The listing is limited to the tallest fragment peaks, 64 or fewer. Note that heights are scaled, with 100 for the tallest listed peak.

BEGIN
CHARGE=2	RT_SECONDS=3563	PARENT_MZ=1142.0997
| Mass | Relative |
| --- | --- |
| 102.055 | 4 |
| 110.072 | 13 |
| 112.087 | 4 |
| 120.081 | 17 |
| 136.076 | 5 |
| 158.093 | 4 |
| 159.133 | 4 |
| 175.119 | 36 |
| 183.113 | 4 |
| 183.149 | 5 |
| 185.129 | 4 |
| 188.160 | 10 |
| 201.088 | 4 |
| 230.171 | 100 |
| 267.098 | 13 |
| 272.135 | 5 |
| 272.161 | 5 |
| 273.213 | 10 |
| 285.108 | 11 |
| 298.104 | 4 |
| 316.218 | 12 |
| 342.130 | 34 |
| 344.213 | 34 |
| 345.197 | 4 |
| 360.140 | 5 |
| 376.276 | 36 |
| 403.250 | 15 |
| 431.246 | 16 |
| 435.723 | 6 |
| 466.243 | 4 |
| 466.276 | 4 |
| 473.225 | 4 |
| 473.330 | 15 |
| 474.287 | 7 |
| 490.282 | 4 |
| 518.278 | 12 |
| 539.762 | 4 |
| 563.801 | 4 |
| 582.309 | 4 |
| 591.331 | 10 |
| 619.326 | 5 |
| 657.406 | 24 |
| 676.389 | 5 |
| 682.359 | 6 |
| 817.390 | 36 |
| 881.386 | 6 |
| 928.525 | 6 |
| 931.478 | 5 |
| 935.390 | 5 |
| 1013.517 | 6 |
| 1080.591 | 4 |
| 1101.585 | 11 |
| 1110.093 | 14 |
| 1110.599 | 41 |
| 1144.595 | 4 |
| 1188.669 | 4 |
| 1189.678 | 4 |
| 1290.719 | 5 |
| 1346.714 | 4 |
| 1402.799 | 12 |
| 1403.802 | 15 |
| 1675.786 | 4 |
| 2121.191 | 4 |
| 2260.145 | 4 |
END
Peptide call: (+229.16)-NSSTM(+15.99)DLTLFAAEAIALNR
Estimated confidence: 0.99
Formula: C95[13C]4H164N25[15N]O33S | Monoisotopic mass: 2282.1779 Da | Mass error: +3.0 ppm | Residues the ladder does not order: M5-D6, L7-T8, L9-F10, A11-E13, A14-N18
Assignments:
102.055 E immonium
112.087 R-NH3 immonium
120.081 F immonium
158.093 y1-NH3
175.119 y1
230.171 cleaved tag
272.135 y2-NH3
316.218 a1
344.213 b1
403.250 a2
431.246 b2
490.282 a3
518.278 b3
591.331 a4
619.326 b4
657.406 y6
817.390 b6-CH4SO
881.386 b6
928.525 y9
1110.093 precursor-CH4SO++
1188.669 y11
1189.678 y11 isotope
1402.799 y13
1403.802 y13 isotope

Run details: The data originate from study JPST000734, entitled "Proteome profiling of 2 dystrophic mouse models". In terms of species, the sample is from Mus musculus. Sample details: strain: C57BL/6 background; material: tibialis anterior muscle; health: mixed: healthy and Duchenne muscular dystrophy models; time: 16 weeks of age; multiplexed genotypes: wild type, mdx, mdx52 (3 mice each); fraction: IEF fraction 33. The protein sample was treated with trypsin for digestion. The measurements used Q Exactive as the mass spectrometer and HCD for fragmentation.